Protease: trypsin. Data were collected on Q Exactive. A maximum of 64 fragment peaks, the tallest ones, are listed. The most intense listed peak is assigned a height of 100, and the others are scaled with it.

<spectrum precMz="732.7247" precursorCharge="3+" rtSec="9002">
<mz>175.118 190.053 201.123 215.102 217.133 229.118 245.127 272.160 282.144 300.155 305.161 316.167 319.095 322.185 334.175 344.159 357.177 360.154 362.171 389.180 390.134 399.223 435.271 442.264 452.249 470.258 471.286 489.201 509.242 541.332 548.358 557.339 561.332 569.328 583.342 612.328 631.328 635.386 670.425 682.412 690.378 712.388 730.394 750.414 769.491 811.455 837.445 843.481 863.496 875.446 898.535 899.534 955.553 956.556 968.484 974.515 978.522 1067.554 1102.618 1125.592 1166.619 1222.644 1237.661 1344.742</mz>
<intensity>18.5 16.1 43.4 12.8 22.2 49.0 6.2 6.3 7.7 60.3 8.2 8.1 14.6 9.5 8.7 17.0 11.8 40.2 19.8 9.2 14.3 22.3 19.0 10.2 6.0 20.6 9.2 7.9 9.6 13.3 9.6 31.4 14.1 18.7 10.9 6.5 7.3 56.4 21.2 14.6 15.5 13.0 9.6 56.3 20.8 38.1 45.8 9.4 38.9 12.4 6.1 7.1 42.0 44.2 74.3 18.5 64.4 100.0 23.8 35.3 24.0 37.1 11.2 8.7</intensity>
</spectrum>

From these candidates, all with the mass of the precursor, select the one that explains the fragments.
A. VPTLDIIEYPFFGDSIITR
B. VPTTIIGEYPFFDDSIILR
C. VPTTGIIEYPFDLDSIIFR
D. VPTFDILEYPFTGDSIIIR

Select C (VPTTGIIEYPFDLDSIIFR).

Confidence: 0.99
Labelled peaks:
978.52 → y8
300.16 → int PTT
635.39 → y5
750.41 → y6
360.15 → int PFD
863.50 → y7
811.46 → b8
1222.64 → y10
1125.59 → y9
399.22 → b4
470.26 → int PTTGI
435.27 → y3
569.33 → b6
974.52 → b9
175.12 → y1
682.41 → b7
541.33 → a6
357.18 → int PTTG
583.34 → int PTTGII
548.36 → y4
322.19 → y2
305.16 → y2-NH3
282.14 → int PTT-H2O
272.16 → int TGI